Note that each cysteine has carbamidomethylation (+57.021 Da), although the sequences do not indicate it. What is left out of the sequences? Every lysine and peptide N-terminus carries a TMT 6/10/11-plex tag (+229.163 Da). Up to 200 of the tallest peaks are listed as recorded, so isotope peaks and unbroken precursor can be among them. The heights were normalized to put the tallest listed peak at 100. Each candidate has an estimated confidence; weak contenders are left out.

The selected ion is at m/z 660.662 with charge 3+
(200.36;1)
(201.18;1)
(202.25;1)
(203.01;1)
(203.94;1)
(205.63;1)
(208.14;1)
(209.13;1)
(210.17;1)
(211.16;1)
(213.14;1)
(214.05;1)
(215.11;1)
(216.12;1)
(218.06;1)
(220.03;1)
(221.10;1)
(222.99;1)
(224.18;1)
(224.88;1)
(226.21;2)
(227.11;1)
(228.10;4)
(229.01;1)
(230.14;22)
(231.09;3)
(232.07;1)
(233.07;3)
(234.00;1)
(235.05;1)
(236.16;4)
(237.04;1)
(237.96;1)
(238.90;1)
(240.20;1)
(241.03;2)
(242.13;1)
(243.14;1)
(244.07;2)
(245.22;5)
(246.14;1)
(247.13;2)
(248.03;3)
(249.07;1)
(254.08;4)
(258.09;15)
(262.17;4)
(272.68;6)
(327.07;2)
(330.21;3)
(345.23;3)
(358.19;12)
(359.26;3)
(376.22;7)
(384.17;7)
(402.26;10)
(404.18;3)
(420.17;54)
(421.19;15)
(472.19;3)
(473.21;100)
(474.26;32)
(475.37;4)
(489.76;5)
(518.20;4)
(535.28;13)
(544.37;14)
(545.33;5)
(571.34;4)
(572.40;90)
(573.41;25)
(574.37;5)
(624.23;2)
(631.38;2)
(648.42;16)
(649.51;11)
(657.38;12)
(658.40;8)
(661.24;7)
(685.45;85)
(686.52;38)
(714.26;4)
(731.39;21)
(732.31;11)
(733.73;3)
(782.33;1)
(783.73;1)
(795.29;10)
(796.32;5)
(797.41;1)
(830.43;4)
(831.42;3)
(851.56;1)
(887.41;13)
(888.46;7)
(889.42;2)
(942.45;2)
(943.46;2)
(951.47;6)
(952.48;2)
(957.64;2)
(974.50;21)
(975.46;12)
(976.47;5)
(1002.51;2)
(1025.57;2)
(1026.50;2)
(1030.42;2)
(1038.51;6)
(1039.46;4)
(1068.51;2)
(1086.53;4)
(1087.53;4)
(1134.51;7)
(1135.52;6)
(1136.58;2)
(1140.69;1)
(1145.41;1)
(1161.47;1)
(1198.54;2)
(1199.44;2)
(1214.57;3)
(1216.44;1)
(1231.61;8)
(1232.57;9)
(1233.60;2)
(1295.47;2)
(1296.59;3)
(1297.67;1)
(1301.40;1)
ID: QDVLPCSGVM[Oxidation]LDGTSR 99%
Elemental formula: C78[13C]4H139N22[15N]O29S2
Theoretical neutral mass: 1978.9655 Da
Share of listed intensity explained: 63%
Protein's organism: Mus musculus
Observed mass: 1978.964 Da
Order not fixed by the main ion series: M10-L11, G13-T14, S15-R16
Labelled peaks: 262.17 -> y(2)+ | 330.21 -> a(1)+ | 345.23 -> y(3)-H2O+ | 358.19 -> b(1)+ | 359.26 -> b(1)+ M+1 | 402.26 -> y(4)-H2O+ | 420.17 -> y(4)+ | 421.19 -> y(4)+ M+1 | 473.21 -> b(2)+ | 474.26 -> b(2)+ M+1 | 518.20 -> y(5)-NH3+ | 535.28 -> y(5)+ | 544.37 -> a(3)+ | 572.40 -> b(3)+ | 573.41 -> b(3)+ M+1 | 648.42 -> y(6)+ or y(12)++ | 657.38 -> a(4)+ | 685.45 -> b(4)+ | 686.52 -> b(4)+ M+1 | 795.29 -> y(7)+ | 796.32 -> y(7)+ M+1 | 942.45 -> b(6)+ | 951.47 -> y(9)+ | 952.48 -> y(9)+ M+1 | 1038.51 -> y(10)+ | 1039.46 -> y(10)+ M+1 | 1086.53 -> b(8)+ | 1198.54 -> y(11)+ | 1199.44 -> y(11)+ M+1 | 1295.47 -> y(12)+

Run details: The sample analysed here came from Mus musculus. The digestion used trypsin. MS used: Orbitrap Eclipse. Fragments were measured at unit resolution, so match them within 0.5 m/z.